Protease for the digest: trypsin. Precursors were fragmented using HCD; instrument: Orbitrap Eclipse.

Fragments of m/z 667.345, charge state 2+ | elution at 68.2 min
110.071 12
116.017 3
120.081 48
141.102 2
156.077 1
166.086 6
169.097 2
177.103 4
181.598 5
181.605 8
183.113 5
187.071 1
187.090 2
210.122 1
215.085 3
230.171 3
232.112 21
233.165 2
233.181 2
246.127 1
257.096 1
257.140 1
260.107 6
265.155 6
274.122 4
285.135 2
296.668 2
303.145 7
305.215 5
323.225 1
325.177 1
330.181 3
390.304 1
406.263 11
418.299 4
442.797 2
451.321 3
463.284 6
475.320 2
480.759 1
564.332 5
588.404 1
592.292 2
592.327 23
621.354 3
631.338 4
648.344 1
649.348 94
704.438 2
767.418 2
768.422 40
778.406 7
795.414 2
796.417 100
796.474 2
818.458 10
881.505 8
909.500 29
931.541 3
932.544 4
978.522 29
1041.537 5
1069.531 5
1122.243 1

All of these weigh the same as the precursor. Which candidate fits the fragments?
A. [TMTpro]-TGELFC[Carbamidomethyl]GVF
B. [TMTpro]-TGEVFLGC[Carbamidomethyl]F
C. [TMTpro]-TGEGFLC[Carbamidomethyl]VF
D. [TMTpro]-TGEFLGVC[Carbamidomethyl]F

C, sequence [TMTpro]-TGEGFLC[Carbamidomethyl]VF.

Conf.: 99%
Fragment annotation: 796.417 is b5 | 649.348 is b4 | 120.081 is imm(F) | 768.422 is a5 | 909.500 is b6 | 592.327 is b3 | 232.112 is internal C[Carbamidomethyl]V-28 | 406.263 is b1 | 881.505 is a6 | 778.406 is b5-18 | 463.284 is b2 | 260.107 is internal C[Carbamidomethyl]V | 265.155 is y2 | 166.086 is y1 | 1069.531 is b7 | 564.332 is a3 | 1041.537 is a7 | 305.215 is intact tag | 631.338 is b4-18 | 274.122 is internal LC[Carbamidomethyl] | 621.354 is a4 | 187.071 is internal GE | 246.127 is internal LC[Carbamidomethyl]-28